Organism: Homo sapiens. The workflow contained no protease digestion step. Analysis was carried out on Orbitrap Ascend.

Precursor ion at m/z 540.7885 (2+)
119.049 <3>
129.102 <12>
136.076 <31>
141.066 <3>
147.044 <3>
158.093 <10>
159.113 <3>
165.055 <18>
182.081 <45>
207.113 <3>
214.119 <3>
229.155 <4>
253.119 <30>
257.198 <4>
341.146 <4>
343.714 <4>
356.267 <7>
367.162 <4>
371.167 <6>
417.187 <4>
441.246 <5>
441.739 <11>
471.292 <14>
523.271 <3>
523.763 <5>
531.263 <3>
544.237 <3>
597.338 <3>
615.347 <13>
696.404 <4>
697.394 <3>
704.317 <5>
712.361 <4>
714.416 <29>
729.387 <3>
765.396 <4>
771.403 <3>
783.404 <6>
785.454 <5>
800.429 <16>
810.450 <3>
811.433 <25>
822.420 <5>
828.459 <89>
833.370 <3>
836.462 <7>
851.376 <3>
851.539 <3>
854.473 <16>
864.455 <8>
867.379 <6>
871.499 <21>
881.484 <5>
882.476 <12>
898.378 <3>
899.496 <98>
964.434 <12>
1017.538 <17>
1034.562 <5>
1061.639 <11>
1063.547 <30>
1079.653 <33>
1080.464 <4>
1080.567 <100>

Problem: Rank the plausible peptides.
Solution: KKVDGSVNAY
Posterior probability: 99%

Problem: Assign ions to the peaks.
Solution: 136.08 = Imm-Y, 182.08 = y1, 214.12 = internal VN, 253.12 = y2, 257.20 = b2, 356.27 = b3, 367.16 = y3, 441.25 = b9-H2O^2, 441.74 = b9-NH3^2, 471.29 = b4, 597.34 = b6-H2O, 615.35 = b6, 696.40 = b7-H2O, 697.39 = b7-NH3, 714.42 = b7, 810.45 = b8-H2O, 811.43 = b8-NH3, 828.46 = b8, 871.50 = a9, 881.48 = b9-H2O, 882.48 = b9-NH3, 899.50 = b9, 1080.57 = prec

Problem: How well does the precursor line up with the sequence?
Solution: Calculated m/z 540.7878 implies an error of +1.2 ppm.

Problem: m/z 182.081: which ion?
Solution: m/z 182.081 is due to y1, that is, the last residue (Y), charge 1+.